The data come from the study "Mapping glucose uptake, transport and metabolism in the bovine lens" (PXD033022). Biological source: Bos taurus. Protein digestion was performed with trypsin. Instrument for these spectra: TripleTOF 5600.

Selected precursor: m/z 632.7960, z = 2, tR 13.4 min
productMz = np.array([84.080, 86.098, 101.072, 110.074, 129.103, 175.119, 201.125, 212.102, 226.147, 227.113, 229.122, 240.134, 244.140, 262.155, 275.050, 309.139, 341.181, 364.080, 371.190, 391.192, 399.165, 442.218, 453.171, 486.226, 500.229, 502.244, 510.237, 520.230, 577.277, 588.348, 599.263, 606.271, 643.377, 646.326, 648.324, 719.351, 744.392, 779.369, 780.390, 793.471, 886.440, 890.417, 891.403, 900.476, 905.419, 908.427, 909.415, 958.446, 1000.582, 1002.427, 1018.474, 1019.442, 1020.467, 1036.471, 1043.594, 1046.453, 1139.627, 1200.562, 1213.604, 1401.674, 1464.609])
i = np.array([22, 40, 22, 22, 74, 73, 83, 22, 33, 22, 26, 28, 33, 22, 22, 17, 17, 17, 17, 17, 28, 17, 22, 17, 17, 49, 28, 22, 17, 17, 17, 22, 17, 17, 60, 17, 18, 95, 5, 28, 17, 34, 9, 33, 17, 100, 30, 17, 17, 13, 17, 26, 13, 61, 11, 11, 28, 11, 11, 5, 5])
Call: DLQEMKEESR
Confidence: firm
Mods: none; Calculated monoisotopic mass: 1263.5765 Da; Precursor mass error: +0.7 ppm; Intensity explained: 48%; Cleavages seen: 8 of 9; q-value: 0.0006; Organism: Bos taurus; Observed mass: 1263.577 Da; Order taken from the database: D1-L2
Assignments: 175.12 y1 +R, 262.16 y2 +S, 391.19 y3 +E, 520.23 y4 +E, 648.32 y5 +K, 779.37 y6 +M, 908.43 y7 +E, 1036.47 y8 +Q, 229.12 b2 +DL, 486.23 b4 +QE, 244.14 y2-H2O, 890.42 y7-H2O, 891.40 y7-NH3, 1018.47 y8-H2O, 1019.44 y8-NH3, 201.13 a2, 371.19 int(LQE), 84.08 immonium K-NH3, 86.10 immonium L/I, 101.07 immonium Q